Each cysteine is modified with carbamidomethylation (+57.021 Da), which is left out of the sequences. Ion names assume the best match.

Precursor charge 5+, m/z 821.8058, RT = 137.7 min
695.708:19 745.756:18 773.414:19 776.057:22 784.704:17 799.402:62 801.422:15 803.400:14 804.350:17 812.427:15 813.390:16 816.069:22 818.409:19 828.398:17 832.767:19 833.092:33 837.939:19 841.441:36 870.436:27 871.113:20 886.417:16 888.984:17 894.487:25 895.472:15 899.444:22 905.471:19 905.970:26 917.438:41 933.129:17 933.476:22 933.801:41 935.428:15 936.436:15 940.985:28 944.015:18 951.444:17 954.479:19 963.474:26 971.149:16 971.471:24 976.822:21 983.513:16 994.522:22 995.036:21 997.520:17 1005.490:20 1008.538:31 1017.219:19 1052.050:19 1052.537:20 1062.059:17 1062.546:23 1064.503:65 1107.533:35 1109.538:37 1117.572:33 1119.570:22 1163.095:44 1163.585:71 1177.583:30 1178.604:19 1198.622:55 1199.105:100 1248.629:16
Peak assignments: 963.474 = y8; 1119.570 = y9 +R; 841.441 = y14^2+; 905.471 = y15^2+ +Q; 940.985 = y16^2+ +A; 997.520 = y17^2+ +I; 1062.059 = y18^2+ +E; 1163.095 = y20^2+ +SD; 1198.622 = y21^2+ +A; 799.402 = y21^3+; 870.436 = y23^3+ +NV; 899.444 = y24^3+ +S; 933.129 = y25^3+ +T; 976.822 = y26^3+ +M; 804.350 = b7; 917.438 = b8 +I; 1064.503 = b9 +F; 1177.583 = b10 +I; 818.409 = prec-17^5+; 905.970 = y15^2+ iso1
Peptide call: TIDCKDAIFIMTSNVASDEIAQHALQLRQEALEMSR (0.90)
Modified residues: only the fixed ones
Matched intensity: 37%
Bonds covered: 16 of 35
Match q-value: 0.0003
Neutral mass: 4103.993 Da

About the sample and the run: The study covers Homo sapiens and Mus musculus. Digestion protease: trypsin. Instrument used: Q Exactive.